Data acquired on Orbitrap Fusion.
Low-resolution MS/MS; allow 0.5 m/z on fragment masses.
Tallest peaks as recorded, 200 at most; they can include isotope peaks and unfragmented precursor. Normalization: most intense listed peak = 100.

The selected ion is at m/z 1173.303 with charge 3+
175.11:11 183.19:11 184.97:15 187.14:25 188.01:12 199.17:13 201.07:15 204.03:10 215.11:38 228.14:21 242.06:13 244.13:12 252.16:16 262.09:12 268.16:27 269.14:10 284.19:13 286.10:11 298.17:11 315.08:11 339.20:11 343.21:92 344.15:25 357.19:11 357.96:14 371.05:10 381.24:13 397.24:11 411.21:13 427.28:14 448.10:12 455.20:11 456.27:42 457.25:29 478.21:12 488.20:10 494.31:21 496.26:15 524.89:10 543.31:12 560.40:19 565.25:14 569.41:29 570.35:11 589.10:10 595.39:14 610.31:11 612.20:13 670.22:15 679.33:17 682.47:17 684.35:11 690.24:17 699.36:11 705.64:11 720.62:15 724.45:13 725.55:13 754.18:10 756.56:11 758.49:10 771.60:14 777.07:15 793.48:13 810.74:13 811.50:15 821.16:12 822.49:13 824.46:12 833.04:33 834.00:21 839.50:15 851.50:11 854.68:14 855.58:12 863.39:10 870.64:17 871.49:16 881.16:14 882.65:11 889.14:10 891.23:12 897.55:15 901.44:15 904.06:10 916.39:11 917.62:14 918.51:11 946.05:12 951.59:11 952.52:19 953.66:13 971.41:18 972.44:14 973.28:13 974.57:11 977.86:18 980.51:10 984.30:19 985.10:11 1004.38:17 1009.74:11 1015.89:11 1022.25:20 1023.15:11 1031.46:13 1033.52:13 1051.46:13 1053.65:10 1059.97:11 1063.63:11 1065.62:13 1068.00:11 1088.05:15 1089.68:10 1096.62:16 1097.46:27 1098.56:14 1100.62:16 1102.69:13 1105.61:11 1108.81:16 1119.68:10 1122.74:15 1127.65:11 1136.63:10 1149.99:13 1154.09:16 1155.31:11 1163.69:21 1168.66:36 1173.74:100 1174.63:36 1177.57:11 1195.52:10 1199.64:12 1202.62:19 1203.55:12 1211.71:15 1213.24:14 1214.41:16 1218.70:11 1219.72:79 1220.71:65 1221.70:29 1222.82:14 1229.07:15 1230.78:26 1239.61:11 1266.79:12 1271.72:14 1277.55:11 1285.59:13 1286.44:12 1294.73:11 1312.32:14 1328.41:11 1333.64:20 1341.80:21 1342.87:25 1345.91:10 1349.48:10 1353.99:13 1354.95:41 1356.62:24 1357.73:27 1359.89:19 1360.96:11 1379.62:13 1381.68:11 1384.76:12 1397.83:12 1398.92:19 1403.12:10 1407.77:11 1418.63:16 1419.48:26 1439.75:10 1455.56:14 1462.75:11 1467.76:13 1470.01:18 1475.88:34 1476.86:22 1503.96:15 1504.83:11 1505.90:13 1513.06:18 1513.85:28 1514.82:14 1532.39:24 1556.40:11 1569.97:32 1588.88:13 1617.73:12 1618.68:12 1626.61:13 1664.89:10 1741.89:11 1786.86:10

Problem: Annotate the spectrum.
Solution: y2 at 268.16 | y3 at 381.24 | y4 at 494.31 | y6 at 724.45 | y8 at 951.59 | y10 at 1122.74 | y11 at 1219.72 | y18^2 at 984.30 | y22^2 at 1230.78 | b2 at 215.11 | b3 at 343.21 | b4 at 456.27 | b5 at 569.41 | b6 at 682.47 | b7 at 811.50 | b10 at 1195.52 | b14 at 1664.89 | b14^2 at 833.04 | b25^2 at 1397.83 | b7-H2O at 793.48 | b10-H2O at 1177.57 | a2 at 187.14 | y10-NH3 or y20^2 at 1105.61 | b5 13C at 570.35 | y11 13C at 1220.71

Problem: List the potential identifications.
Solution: DVQIILESC(+57.02)HNQNILGTILHPNGNITELLLK(+8.01)
Confidence in the match: confident, 99%
Alternative assignments: none close

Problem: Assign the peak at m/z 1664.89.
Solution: The ion at m/z 1664.89 is b14, corresponding to the first 14 residues (DVQIILESCHNQNI), charge 1+.